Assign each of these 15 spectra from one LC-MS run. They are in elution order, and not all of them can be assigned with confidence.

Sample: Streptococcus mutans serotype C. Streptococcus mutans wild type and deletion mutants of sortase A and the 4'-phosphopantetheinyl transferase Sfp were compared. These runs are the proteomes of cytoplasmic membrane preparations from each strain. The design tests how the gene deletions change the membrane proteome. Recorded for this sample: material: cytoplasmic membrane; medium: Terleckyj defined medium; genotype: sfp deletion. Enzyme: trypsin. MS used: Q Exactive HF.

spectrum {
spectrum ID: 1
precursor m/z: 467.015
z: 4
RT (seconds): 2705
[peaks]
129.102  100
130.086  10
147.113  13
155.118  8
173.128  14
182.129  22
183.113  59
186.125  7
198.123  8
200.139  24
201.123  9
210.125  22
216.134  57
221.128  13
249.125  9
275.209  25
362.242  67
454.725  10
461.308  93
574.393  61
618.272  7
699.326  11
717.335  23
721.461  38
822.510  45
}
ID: QVVGKDTDTVTFLVSKK
Match probability: 90%
Not ruled out: none found
Peak labels:
129.102 → y_1-H2O
130.086 → y_1-NH3
147.113 → y_1
173.128 → int(TV-CO)
183.113 → int(TV-H2O)
186.125 → int(GK)
198.123 → int(SK-H2O)
200.139 → a_2
201.123 → int(TV)
210.125 → b_2-H2O
216.134 → int(SK)
221.128 → int(TF-CO)
249.125 → int(TF)
275.209 → y_2
362.242 → y_3
461.308 → y_4
574.393 → y_5
721.461 → y_6
822.510 → y_7

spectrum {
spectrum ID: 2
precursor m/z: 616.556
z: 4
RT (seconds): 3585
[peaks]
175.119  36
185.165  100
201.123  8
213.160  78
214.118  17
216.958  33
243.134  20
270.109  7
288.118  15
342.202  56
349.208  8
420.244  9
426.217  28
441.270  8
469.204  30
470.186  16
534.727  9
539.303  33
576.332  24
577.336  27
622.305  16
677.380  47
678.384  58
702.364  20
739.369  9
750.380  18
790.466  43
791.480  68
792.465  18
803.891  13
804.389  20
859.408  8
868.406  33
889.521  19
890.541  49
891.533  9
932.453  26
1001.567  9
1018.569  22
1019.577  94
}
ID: QASEAIKEEAERAGQYYINHR
Match probability: 90%
Not ruled out: none found
Peak labels:
175.119 → y_1
270.109 → b_3-NH3
288.118 → int(ASE)
426.217 → y_3
469.204 → b_5-H2O
470.186 → b_5-NH3
539.303 → y_4
702.364 → y_5
739.369 → y_12^2
803.891 → y_13^2
804.389 → y_13^2+i
859.408 → y_14-H2O^2
868.406 → y_14^2
932.453 → y_15^2
Probable second peptide in the scan: VLEVITGVATTK (2+), giving b_2 213.160, b_3 342.202, y_3 349.208, y_4 420.244, b_4 441.270, y_6 576.332, y_7 677.380, y_8 790.466, y_10 1018.569

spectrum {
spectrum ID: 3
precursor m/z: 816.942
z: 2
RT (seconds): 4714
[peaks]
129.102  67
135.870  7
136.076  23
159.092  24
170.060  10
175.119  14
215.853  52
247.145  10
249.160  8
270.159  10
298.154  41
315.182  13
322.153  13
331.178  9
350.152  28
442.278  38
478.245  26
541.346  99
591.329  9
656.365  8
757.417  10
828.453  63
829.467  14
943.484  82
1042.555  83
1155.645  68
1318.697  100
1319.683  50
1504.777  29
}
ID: KWYIVDATDVPLGR
Match probability: 99%
Not ruled out: none found
Peak labels:
136.076 → Imm-Y
159.092 → Imm-W
175.119 → y_1
298.154 → b_2-NH3
315.182 → b_2
322.153 → int(WY-CO)
350.152 → int(WY)
442.278 → y_4
478.245 → b_3
541.346 → y_5
591.329 → b_4
656.365 → y_6
757.417 → y_7
828.453 → y_8
943.484 → y_9
1042.555 → y_10
1155.645 → y_11
1318.697 → y_12
1504.777 → y_13

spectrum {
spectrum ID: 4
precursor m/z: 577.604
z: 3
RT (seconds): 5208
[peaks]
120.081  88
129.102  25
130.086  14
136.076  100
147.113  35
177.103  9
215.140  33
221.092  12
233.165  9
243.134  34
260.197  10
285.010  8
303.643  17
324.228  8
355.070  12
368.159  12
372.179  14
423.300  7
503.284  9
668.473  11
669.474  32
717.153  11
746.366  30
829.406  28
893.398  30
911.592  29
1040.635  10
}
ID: YGFIDEIM(+15.99)ENNELK
Match probability: 99%
Not ruled out: none found
Peak labels:
120.081 → Imm-F
129.102 → y_1-H2O
130.086 → y_1-NH3
136.076 → Imm-Y
147.113 → y_1
215.140 → int(EI-CO)
221.092 → b_2
243.134 → int(EI)
260.197 → y_2
368.159 → b_3
503.284 → y_4
746.366 → y_6
829.406 → y_7-CH4SO
893.398 → y_7

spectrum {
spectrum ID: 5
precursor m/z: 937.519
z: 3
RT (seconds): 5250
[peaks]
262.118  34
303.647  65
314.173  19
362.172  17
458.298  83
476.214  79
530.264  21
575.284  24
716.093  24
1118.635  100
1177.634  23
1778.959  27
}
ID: VDFNVPVKDGVITNDNRITAALPTIK
Match probability: 60%
Not ruled out: none found
Peak labels:
262.118 → int(FN)
362.172 → b_3
458.298 → y_4
476.214 → b_4
575.284 → b_5
1118.635 → y_21^2

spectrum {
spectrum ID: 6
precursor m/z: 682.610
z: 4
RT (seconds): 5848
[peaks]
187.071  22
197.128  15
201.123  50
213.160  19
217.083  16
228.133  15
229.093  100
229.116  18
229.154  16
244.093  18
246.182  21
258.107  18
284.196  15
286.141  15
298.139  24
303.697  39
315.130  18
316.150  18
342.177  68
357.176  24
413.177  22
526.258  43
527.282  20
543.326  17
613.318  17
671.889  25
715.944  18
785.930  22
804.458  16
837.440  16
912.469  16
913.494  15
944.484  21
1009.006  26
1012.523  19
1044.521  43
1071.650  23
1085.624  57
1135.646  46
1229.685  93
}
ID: LGADAVIAEGMEAGGHIGKLTTM(+15.99)TLVR
Match probability: 90%
Not ruled out: none found
Peak labels:
357.176 → b_4
527.282 → b_6
785.930 → y_15^2
837.440 → y_7
944.484 → y_18^2
1009.006 → y_19^2
1012.523 → y_20-CH4SO^2
1044.521 → y_20^2
1071.650 → y_10-CH4SO
1135.646 → y_10

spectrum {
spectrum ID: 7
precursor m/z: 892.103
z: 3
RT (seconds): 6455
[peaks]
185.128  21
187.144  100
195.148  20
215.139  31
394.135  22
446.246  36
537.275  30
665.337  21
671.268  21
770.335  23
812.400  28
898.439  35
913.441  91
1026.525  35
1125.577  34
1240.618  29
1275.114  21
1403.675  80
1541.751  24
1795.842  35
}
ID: ALSTMFDLPASHYDVITFQGAYAR
Match probability: 90%
Not ruled out: none found
Peak labels:
185.128 → b_2
187.144 → int(IT-CO)
215.139 → int(IT)
537.275 → y_5
665.337 → y_6
671.268 → int(PASHYD)
812.400 → y_7
898.439 → y_16^2
913.441 → y_8
1026.525 → y_9
1125.577 → y_10
1240.618 → y_11
1403.675 → y_12
1795.842 → y_16

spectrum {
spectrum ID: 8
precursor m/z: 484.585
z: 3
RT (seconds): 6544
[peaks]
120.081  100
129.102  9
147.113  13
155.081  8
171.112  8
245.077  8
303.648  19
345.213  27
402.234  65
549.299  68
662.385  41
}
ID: EGLFDEVIFGPTK
Match probability: 90%
Not ruled out: none found
Peak labels:
120.081 → Imm-F
129.102 → y_1-H2O
147.113 → y_1
155.081 → int(GP)
171.112 → int(GL)
245.077 → int(DE)
345.213 → y_3
402.234 → y_4
549.299 → y_5
662.385 → y_6

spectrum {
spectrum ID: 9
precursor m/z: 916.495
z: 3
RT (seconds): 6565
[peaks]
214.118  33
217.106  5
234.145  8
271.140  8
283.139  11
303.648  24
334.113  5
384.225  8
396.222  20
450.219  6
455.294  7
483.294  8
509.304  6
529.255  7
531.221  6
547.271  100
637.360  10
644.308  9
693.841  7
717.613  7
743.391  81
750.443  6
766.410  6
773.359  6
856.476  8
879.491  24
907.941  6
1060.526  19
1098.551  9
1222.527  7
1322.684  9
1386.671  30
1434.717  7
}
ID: VNVGLPANLLQIEPTQGM(+15.99)IPVPSESK
Match probability: 90%
Not ruled out: none found
Peak labels:
214.118 → b_2
234.145 → y_2
271.140 → int(NVG)
283.139 → int(PAN)
384.225 → int(NVGL)
396.222 → int(LPAN)
450.219 → y_4
455.294 → a_5
483.294 → b_5
509.304 → int(PANLL)
529.255 → y_5-H2O
531.221 → int(PTQGM(+15.99))
547.271 → y_5
644.308 → int(PTQGM(+15.99)I)
693.841 → y_13^2
743.391 → y_7
856.476 → y_8
1060.526 → y_10
1322.684 → y_13-CH4SO
1386.671 → y_13

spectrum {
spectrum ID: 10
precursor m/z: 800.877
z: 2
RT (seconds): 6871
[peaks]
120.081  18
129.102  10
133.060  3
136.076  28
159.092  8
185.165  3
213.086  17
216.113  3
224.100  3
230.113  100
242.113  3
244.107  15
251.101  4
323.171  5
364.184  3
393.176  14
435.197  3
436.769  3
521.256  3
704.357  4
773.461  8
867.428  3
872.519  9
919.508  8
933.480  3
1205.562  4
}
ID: GWFNPGSVSYIYPN
Match probability: 90%
Not ruled out: none found
Peak labels:
120.081 → Imm-F
133.060 → y_1
136.076 → Imm-Y
159.092 → Imm-W
213.086 → y_2-NH3
216.113 → a_2
230.113 → y_2
242.113 → int(PGS)
244.107 → b_2
251.101 → int(SY)
364.184 → int(SYI)
393.176 → y_3

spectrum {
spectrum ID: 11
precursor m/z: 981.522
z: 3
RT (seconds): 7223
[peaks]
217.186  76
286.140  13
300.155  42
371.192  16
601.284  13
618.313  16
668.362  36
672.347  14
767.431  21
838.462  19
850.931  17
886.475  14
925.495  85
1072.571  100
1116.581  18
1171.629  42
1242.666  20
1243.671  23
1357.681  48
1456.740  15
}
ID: VAEATELTKKDSAAAVDAVFSAVSSYLAK
Match probability: 90%
Not ruled out: none found
Peak labels:
286.140 → int(AVD)
300.155 → b_3
371.192 → b_4
601.284 → b_6
668.362 → y_6
767.431 → y_7
838.462 → y_8
850.931 → b_17^2
886.475 → b_18^2
925.495 → y_9
1072.571 → y_10
1171.629 → y_11
1242.666 → y_12
1243.671 → y_12+i
1357.681 → y_13
1456.740 → y_14

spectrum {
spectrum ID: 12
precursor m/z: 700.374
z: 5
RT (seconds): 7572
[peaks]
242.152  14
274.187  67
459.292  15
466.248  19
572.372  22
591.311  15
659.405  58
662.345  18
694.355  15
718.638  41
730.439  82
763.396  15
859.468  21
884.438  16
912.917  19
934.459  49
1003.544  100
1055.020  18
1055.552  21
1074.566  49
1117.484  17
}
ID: AEKVYATYTQEQVDKIVAAMALAGSEASLQLAK
Match probability: 90%
Not ruled out: none found
Peak labels:
459.292 → y_4
572.372 → y_5
591.311 → b_5
659.405 → y_6
662.345 → b_6
730.439 → y_7
763.396 → b_7
859.468 → y_8
934.459 → b_16^2
1003.544 → y_10
1055.020 → b_19^2
1074.566 → y_11

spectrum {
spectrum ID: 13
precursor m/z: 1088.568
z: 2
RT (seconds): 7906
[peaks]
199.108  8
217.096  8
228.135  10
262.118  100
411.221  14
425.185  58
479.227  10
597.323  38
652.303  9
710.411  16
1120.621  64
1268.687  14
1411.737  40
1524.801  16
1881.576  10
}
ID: FNYVQLGSFPELAISLYSK
Match probability: 90%
Not ruled out: none found
Peak labels:
228.135 → int(VQ)
262.118 → b_2
411.221 → int(PELA)
425.185 → b_3
597.323 → y_5
652.303 → b_5
710.411 → y_6
1120.621 → y_10
1411.737 → y_13
1524.801 → y_14

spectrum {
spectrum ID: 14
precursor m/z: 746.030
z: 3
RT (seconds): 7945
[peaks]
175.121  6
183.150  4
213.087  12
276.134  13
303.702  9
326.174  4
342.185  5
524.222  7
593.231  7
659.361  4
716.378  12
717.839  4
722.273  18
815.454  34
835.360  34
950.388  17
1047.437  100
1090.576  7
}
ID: MPILGFGVFQVPDLEEC(+57.02)ER
Match probability: 99%
Not ruled out: none found
Peak labels:
175.121 → y_1
213.087 → int(PD)
276.134 → int(FQ)
342.185 → b_3
524.222 → y_8^2
593.231 → y_4
659.361 → b_6
716.378 → b_7
722.273 → y_5
815.454 → b_8
835.360 → y_6
950.388 → y_7
1047.437 → y_8
1090.576 → b_10

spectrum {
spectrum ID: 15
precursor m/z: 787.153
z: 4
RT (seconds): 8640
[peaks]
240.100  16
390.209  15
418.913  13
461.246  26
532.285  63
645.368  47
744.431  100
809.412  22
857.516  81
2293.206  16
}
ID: EQTLNQLLIEMDGFEGNENIIVIAATNR
Match probability: 60%
Not ruled out: none found
Peak labels:
240.100 → b_2-H2O
390.209 → y_3
461.246 → y_4
532.285 → y_5
645.368 → y_6
744.431 → y_7
809.412 → b_7-H2O
857.516 → y_8